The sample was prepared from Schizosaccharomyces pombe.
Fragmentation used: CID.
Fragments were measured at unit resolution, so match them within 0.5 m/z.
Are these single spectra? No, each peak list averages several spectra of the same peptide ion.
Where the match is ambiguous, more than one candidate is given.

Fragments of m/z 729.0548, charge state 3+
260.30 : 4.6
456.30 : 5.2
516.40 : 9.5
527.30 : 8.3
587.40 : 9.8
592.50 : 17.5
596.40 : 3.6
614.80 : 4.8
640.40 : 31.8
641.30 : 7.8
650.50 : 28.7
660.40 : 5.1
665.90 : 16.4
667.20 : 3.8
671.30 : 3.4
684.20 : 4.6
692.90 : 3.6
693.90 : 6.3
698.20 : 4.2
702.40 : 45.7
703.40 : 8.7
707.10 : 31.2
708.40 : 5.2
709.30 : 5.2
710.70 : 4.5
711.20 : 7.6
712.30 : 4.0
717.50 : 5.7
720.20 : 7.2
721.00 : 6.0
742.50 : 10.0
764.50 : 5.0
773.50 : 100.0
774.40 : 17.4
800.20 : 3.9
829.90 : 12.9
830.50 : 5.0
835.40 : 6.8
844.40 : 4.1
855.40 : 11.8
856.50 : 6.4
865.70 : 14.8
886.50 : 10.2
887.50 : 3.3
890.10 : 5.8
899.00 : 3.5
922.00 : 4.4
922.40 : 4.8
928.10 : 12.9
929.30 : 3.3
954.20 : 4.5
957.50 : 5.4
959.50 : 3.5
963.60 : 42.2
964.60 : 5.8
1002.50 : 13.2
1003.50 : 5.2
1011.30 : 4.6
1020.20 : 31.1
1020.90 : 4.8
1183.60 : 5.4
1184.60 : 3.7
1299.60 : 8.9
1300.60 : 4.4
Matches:
1. AAAEIALSQFPEALADANAALK (confidence 99%)
Modifications: none | Theoretical neutral mass: 2184.1426 Da | Matched intensity: 76% | Cleavages seen: 15 of 21 | Organism: Schizosaccharomyces pombe
Matched peaks: y2 at 260.30, b5 at 456.30, y5 at 516.40, b6 at 527.30, y6 at 587.40, y12++ at 592.50, b12++ at 614.80, b7 at 640.40, b13++ at 650.50, y13++ at 665.90, y7 at 702.40, y7 M+1 at 703.40, b14++ at 707.10, b15++ at 742.50, y8 or y15++ at 773.50, y16++ at 829.90, b17++ at 835.40, b9 at 855.40, y17++ at 865.70, y9 at 886.50, y9 M+1 at 887.50, y18++ at 922.00, b19++ at 928.10, y10 at 957.50, b20++ at 963.60, b10 at 1002.50, b10 M+1 at 1003.50, b21++ at 1020.20, y12 at 1183.60, y12 M+1 at 1184.60, b13 at 1299.60, b13 M+1 at 1300.60